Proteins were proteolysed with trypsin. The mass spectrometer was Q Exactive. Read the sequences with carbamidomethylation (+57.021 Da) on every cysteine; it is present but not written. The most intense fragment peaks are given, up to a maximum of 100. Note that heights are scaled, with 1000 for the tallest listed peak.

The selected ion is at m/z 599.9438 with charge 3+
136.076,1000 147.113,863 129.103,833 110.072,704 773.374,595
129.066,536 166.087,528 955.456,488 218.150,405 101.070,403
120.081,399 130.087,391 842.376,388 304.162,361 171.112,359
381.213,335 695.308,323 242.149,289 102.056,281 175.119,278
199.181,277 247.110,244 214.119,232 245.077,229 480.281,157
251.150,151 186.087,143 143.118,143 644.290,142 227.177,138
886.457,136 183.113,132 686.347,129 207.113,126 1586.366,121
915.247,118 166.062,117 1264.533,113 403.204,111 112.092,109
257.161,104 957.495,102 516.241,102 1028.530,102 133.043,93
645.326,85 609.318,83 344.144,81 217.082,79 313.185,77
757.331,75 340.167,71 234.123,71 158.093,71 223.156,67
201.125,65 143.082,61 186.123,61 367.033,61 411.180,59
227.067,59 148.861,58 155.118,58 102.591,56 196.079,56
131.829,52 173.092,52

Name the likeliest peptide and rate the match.
AGGVLHCYSEDEVYAK, very strong, 99%

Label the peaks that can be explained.
101.070 is a2, 102.056 is imm(E), 110.072 is imm(H), 129.066 is b2, 129.103 is y1-H2O, 130.087 is y1-NH3, 133.043 is imm(C(cam)), 136.076 is imm(Y), 147.113 is y1, 158.093 is a3, 186.087 is b3, 201.125 is y2-NH3, 214.119 is int GGV, 218.150 is y2, 344.144 is int DEV, 381.213 is y3, 411.180 is int LHC, 480.281 is y4, 609.318 is y5, 757.331 is y12++
Apparently also in the isolation window: VAAALSGLPDER/2 at m/z 599.83, with 171.112 is b2, 175.119 is y1, 242.149 is b3, 304.162 is y2, 313.185 is b4, 516.241 is y4, 686.347 is y6, 773.374 is y7, 886.457 is y8, 957.495 is y9, 1028.530 is y10